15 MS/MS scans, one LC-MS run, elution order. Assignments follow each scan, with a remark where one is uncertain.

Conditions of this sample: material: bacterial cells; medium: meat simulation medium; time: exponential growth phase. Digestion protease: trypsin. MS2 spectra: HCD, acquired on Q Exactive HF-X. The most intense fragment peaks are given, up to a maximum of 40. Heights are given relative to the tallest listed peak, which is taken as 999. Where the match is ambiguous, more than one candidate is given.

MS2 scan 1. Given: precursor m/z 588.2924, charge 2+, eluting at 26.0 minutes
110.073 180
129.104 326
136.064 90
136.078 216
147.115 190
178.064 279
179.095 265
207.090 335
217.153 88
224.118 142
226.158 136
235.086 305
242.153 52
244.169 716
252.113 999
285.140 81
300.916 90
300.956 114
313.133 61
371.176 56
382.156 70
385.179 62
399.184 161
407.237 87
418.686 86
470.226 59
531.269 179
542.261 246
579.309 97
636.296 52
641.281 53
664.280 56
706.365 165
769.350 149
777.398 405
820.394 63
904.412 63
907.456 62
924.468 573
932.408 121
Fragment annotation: imm. H = 110.073, y1-H2O = 129.104, imm. Y = 136.078, y1 = 147.115, a2 = 224.118, y2-H2O = 226.158, y2 = 244.169, b2 = 252.113, internal HF = 285.140, internal AGNQ = 371.176, b7^2 = 385.179, b3 = 399.184, y3 = 407.237, b4 = 470.226, y9^2 = 531.269, b6 = 641.281, y6 = 706.365, b7 = 769.350, y7 = 777.398, y8-NH3 = 907.456, y8 = 924.468, b8 = 932.408
Shortlist:
1. [Carbamidomethyl]-GHFAGNQYPK 0.70
2. GH[Carbamidomethyl]FAGNQYPK 0.10
3. other 0.20
The site of the modification is ambiguous.
Source protein: Pyruvate dehydrogenase E1 component subunit alpha (pdhA, A0A1D2LH44)
Protein positions: 127-136

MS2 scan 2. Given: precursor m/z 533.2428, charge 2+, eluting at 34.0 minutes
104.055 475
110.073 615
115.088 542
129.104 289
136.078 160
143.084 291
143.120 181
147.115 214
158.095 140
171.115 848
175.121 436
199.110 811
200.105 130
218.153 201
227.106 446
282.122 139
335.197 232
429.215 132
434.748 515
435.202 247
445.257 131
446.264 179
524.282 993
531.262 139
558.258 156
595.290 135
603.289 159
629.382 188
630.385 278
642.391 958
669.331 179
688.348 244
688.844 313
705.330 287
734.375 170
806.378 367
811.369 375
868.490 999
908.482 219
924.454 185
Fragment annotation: imm. M = 104.055, y1-H2O = 129.104, y1 = 147.115, y4 = 429.215, y5 = 558.258, y6 = 705.330, y7 = 806.378
Shortlist:
1. AGMTFEQD[Dehydrated]GK 0.35
2. other 0.65

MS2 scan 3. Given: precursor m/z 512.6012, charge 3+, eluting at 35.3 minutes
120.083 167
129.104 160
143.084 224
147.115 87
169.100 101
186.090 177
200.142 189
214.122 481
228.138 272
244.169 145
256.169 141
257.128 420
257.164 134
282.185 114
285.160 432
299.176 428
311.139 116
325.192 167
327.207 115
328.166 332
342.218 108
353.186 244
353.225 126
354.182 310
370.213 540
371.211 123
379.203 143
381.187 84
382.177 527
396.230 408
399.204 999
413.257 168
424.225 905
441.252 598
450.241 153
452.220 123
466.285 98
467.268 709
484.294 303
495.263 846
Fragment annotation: none
Shortlist: none found

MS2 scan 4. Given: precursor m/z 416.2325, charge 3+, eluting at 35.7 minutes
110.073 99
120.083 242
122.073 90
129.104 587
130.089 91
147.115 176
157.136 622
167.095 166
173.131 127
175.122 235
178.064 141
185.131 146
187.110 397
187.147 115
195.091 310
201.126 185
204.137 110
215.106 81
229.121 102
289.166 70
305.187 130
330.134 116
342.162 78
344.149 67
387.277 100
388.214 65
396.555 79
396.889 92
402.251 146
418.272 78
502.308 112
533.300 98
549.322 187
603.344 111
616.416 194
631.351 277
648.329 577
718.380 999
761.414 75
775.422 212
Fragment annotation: imm. H = 110.073, imm. F = 120.083, a2 = 167.095, y1 = 175.122, b2 = 195.091, y2 = 289.166, b3 = 342.162, y6^2 = 388.214, y9^3 = 396.555, y9^3 13C = 396.889, y3 = 402.251, y4 = 549.322, y6 = 775.422
Shortlist:
1. GHFKPEFLNR at M+2 0.99
Share of listed intensity explained: 25%
Source protein: Chaperone protein ClpB (clpB, A0A2X0QM83)
Protein positions: 750-759

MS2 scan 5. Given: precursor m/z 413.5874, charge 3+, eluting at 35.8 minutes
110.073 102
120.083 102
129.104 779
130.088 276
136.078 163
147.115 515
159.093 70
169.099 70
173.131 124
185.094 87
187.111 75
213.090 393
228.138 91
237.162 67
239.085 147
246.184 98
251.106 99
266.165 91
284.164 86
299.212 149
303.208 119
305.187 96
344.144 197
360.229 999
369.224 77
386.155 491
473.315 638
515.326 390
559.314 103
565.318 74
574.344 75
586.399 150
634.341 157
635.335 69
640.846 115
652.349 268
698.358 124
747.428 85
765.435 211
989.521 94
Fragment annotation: imm. H = 110.073, y1-H2O = 129.104, y1-NH3 = 130.088, y1 = 147.115, internal IGG = 228.138, y5^2 = 237.162, y2 = 246.184, b2 = 266.165, y3 = 303.208, y4 = 360.229, y5 = 473.315, b5 = 565.318, y6 = 586.399, b6-H2O = 634.341, b6 = 652.349, b7-H2O = 747.428, b7 = 765.435
Shortlist:
1. KHIDASLIGGVK at M+1 0.99
Share of listed intensity explained: 58%
Source protein: ATP synthase subunit delta (atpH, A0A1D2JXZ1)
Protein positions: 143-154

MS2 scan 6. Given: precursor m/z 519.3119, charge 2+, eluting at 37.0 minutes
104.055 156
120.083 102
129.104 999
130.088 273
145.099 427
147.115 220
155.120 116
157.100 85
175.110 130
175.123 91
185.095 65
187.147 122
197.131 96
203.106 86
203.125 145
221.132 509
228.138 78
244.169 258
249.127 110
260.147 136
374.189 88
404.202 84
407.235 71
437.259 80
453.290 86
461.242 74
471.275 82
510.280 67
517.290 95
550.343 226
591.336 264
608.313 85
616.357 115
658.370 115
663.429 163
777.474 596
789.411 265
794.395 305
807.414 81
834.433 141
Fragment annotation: imm. M = 104.055, y1 = 175.123, b2 = 260.147, b3 = 374.189, y3 = 437.259, y7^2 = 453.290, y4 = 550.343, y5 = 663.429, y6 = 777.474
Shortlist:
1. MKNIIVYR at M+1 0.99
Share of listed intensity explained: 22%

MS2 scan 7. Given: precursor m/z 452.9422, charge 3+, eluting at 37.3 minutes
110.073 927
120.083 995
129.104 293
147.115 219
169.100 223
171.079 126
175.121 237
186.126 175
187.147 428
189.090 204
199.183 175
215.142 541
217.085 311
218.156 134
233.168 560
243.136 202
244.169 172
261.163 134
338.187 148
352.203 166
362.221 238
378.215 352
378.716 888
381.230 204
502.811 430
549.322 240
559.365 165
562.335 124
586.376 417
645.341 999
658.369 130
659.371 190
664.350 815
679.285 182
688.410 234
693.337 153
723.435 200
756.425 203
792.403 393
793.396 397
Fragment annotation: imm. H = 110.073, y1 = 175.121, a2 = 187.147, b2 = 215.142, b3 = 352.203, y7^2 = 362.221, y11^3 = 381.230, y10^2 = 502.811, y6 = 586.376, y7 = 723.435
Shortlist:
1. TLHPAIHGGLLAR at M+1 0.80
2. other 0.20

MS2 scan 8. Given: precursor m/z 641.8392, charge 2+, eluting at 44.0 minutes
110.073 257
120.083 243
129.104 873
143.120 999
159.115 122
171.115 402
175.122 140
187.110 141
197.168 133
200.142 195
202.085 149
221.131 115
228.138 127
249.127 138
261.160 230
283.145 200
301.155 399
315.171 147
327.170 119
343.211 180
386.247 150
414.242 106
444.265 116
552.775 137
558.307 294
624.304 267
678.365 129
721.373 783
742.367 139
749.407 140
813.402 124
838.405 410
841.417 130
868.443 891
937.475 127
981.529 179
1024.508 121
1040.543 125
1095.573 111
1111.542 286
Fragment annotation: imm. F = 120.083, a2 = 159.115, y1 = 175.122, b2 = 187.110, internal NL-CO = 200.142, internal SN = 202.085, internal NL = 228.138, b3-H2O = 283.145, b3 = 301.155, internal SNL = 315.171, y3 = 343.211, a4 = 386.247, b4 = 414.242, y4 = 444.265, y5 = 558.307, y6 = 721.373, y7 = 868.443, y8 = 981.529, y9 = 1095.573
Shortlist:
1. VSNLFYNTPAR at M+1 0.90
Share of listed intensity explained: 46%
Source protein: DNA mismatch repair protein MutL (mutL, A0A2X0S420)
Protein positions: 146-156

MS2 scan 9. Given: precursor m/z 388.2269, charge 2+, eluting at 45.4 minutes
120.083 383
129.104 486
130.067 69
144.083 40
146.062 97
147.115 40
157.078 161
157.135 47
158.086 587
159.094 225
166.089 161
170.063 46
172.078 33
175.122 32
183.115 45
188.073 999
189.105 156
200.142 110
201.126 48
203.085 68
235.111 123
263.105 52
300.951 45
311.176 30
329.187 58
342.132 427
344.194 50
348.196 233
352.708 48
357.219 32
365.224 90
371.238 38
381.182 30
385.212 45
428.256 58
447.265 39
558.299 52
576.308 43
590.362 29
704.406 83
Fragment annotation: imm. F = 120.083, y1 = 166.089, b2-NH3 = 183.115, b2 = 200.142, y2 = 235.111, b3-H2O = 311.176, b3 = 329.187, y6-NH3^2 = 344.194, y3 = 348.196, y6^2 = 352.708, internal KEV = 357.219, b4 = 428.256, y4 = 447.265, y5-H2O = 558.299, y5 = 576.308, y6 = 704.406
Shortlist:
1. AKEVLS[Dehydrated]F 0.90
Share of listed intensity explained: 28%
Source protein: Alpha-ketoacid dehydrogenase subunit beta (pdhB, A0A1D2LSI4)
Protein positions: 319-325

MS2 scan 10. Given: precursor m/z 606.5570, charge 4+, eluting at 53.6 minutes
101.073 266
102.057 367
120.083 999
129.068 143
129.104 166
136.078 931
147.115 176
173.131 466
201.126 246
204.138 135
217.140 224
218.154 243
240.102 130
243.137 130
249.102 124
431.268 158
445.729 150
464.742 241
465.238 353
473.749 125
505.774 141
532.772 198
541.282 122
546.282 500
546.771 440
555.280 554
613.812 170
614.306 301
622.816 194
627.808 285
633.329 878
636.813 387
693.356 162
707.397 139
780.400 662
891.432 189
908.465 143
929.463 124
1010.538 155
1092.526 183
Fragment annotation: a1 = 101.073, imm. E = 102.057, imm. F = 120.083, y1-H2O = 129.104, imm. Y = 136.078, y1 = 147.115, y2-NH3 = 201.126, y2 = 218.154, internal LE = 243.137, b2-NH3 = 249.102, y4 = 431.268, y8-H2O^2 = 445.729, b8-H2O^2 = 464.742, b8-NH3^2 = 465.238, b8^2 = 473.749, b9-NH3^2 = 546.771, b9^2 = 555.280, b10-H2O^2 = 627.808, y6 = 633.329, b10^2 = 636.813, b11^2 = 693.356, y7 = 780.400, y8-NH3 = 891.432, y8 = 908.465, b8-NH3 = 929.463, b9-NH3 = 1092.526
Shortlist:
1. QHTITHLDYYLEQFSDNVAK at M+1 0.99
Share of listed intensity explained: 74%
Source protein: Component of an iron-sulfur oxidase (lutB, A0A1D2KNF7)
Protein positions: 60-79

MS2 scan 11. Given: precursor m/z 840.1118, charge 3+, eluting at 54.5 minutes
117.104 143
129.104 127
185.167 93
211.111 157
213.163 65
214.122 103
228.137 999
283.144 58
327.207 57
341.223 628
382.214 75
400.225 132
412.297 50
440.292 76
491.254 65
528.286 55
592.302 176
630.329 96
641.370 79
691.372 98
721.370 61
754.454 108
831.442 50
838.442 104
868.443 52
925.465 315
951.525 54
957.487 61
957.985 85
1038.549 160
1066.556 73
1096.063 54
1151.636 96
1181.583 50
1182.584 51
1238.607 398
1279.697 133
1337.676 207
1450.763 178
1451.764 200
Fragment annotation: b3 = 214.122, b4 = 327.207, y6 = 630.329, y18^2 = 957.487, y18^2 13C = 957.985, b14 = 1451.764
Shortlist:
1. AAAIYLGTEEVGYLGQLHPSEAAR at M+2 0.50
2. AAAIYLGTEEVGYLGQ[Deamidated]LHPSEAAR at M+1 0.05
3. other 0.45
Either deamidation, or the instrument picked a heavier isotope.

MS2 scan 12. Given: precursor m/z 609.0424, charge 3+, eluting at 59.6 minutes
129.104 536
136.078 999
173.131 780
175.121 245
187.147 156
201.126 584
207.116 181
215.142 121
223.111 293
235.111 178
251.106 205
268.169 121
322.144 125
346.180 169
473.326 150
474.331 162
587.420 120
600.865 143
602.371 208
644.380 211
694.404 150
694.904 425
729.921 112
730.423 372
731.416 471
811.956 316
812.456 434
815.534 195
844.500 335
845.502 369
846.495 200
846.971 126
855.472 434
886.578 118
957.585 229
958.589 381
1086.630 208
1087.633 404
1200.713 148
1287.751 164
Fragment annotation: y1-H2O = 129.104, y3^2 = 187.147, y4 = 474.331, y5 = 587.420, y7 = 815.534, y8 = 886.578
Shortlist:
1. KVPGLVDQTADIITILK at M+1 0.85
2. other 0.15
Share of listed intensity explained: 11%

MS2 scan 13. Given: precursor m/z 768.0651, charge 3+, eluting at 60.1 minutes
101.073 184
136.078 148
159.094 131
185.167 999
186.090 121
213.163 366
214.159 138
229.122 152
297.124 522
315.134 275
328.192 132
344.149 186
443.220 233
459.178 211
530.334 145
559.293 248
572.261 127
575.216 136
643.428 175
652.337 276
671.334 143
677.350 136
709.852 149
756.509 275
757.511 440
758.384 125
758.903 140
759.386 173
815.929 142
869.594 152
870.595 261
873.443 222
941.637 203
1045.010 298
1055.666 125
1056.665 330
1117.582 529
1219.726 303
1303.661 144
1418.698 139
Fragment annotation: imm. Q = 101.073, imm. W = 159.094, a2 = 185.167, b2 = 213.163, internal DL = 229.122, b3 = 328.192, internal DDL = 344.149, b4 = 443.220, internal DDLD = 459.178, y9^2 = 559.293, y10^2 = 652.337, b6 = 671.334, y11^2 = 709.852, y12^2 = 759.386, y13^2 = 815.929, y14^2 = 873.443, y17^2 = 1045.010, y9 = 1117.582, y10 = 1303.661, y11 = 1418.698
Shortlist:
1. LVDDLDLVDWPESIKEMQR at M+1 0.99
Share of listed intensity explained: 54%
Source protein: Leucine--tRNA ligase (leuS, A0A2X0SDT2)
Protein positions: 201-219

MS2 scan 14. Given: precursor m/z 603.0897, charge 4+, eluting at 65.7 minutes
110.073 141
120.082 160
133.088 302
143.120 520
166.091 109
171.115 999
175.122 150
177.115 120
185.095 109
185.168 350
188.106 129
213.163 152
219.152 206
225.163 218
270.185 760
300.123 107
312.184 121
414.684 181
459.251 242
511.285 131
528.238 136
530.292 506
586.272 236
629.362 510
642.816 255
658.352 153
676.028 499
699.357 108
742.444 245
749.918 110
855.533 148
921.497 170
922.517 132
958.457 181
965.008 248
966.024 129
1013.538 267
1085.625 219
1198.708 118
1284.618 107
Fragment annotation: imm. H = 110.073, imm. F = 120.082, a2 = 143.120, b2 = 171.115, y1 = 175.122, internal PS = 185.095, internal VL-CO = 185.168, internal VL = 213.163, b3 = 270.185, internal PSD = 300.123, y2 = 312.184, y3 = 459.251, internal PSDLD = 528.238, y4 = 530.292, y5 = 629.362, y17^3 = 676.028, y6 = 742.444, y12^2 = 749.918, y7 = 855.533, y15^2 = 921.497, y16^2 = 965.008, y17^2 = 1013.538, y9 = 1085.625, y10 = 1198.708
Shortlist:
1. VAVLPSDLDYHLTELLVAFHR at M+1 0.99
Share of listed intensity explained: 72%

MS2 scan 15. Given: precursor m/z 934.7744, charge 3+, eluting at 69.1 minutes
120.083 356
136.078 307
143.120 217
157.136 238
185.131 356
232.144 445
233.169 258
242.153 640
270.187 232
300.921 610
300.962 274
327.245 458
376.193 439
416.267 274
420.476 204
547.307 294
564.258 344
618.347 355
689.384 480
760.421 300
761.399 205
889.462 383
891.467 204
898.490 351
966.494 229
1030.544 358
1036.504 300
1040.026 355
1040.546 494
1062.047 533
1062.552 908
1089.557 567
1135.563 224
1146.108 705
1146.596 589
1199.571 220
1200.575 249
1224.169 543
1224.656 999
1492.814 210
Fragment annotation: imm. F = 120.083, imm. Y = 136.078, y2 = 232.144, internal ALG = 242.153, y4 = 416.267, y5 = 547.307, y6 = 618.347, y7 = 689.384, y8 = 760.421, y9 = 889.462, y10 = 1036.504, y11-CH4SO = 1135.563, y11 = 1199.571, y11 13C = 1200.575
Shortlist:
1. YFDEDAFLSQSGQLYM[Oxidation]EAAAMALGR at M+2 0.90
Share of listed intensity explained: 31%